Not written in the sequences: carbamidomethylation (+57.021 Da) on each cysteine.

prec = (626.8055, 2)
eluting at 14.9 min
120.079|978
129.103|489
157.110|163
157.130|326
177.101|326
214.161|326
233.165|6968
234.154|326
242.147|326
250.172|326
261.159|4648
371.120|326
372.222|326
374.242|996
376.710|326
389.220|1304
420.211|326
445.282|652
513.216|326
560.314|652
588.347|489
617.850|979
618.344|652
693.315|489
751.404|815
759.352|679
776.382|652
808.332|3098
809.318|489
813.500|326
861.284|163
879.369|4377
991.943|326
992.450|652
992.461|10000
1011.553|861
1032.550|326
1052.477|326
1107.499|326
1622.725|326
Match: FILADSQDESK (confidence 90%)
PTMs: none | Order taken from the database: F1-I2, S6-K11
Ions assigned: immonium F = 120.08 | y1-H2O = 129.10 | a2 = 233.17 | b2 = 261.16 | b3 = 374.24 | b4 = 445.28 | b5 = 560.31 | y6 = 693.32 | y7 = 808.33 | y8 = 879.37 | y9 = 992.45

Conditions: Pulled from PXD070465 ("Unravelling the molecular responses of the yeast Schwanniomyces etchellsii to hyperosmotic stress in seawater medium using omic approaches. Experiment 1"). The sample: organism: Schwanniomyces etchellsii; strain: CECT 11406; material: yeast cells. Protease for the digest: trypsin. Mass spectrometer used: TripleTOF 6600+.